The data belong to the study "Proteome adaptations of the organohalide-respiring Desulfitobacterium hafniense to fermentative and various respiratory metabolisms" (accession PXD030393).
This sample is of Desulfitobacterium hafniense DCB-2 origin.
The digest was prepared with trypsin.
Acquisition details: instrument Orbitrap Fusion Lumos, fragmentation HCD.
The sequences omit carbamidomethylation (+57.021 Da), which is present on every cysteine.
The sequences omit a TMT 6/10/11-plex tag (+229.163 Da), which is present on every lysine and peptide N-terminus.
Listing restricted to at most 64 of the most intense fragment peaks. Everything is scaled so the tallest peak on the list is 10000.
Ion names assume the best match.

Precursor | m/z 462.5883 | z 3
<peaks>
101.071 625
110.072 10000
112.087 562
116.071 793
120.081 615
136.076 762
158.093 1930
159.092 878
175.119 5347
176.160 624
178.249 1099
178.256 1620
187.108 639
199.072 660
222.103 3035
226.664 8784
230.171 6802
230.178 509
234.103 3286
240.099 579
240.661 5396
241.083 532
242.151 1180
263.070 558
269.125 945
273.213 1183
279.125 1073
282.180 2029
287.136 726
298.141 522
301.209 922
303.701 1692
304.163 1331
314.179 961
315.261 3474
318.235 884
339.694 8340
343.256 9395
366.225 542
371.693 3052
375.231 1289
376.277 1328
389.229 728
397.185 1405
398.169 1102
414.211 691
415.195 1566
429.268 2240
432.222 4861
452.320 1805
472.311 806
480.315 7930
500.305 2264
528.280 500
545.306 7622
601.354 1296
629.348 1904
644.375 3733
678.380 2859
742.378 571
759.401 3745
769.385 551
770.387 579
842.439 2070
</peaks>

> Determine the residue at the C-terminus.
Arginine [R].

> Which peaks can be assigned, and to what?
imm Q (101.07); imm H (110.07); imm R-NH3 (112.09); y1-NH3 (158.09); y1 (175.12); whole tag (230.17); b2^2 (240.66); IQ internal (242.15); M[+15.9949]D internal (263.07); y2-NH3 (287.14); y2 (304.16); b3^2 (314.18); a1 (315.26); b1 (343.26); b4^2 (371.69); y3-H2O (414.21); y3-NH3 (415.20); y3 (432.22); a2 (452.32); b2 (480.32); y4-NH3 (528.28); y4 (545.31); y5 (644.38); b4-CH4SO (678.38); b4 (742.38); y6 (759.40); y7-CH4SO (842.44)

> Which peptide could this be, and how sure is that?
#1 LHM[+15.9949]DVIQER, 0.99

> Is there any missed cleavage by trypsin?
Missed cleavages: none.

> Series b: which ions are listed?
b1, b2, b3 and b4.

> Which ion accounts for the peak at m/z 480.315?
The ion b2 accounts for m/z 480.315: the first 2 residues (LH), charge 1+.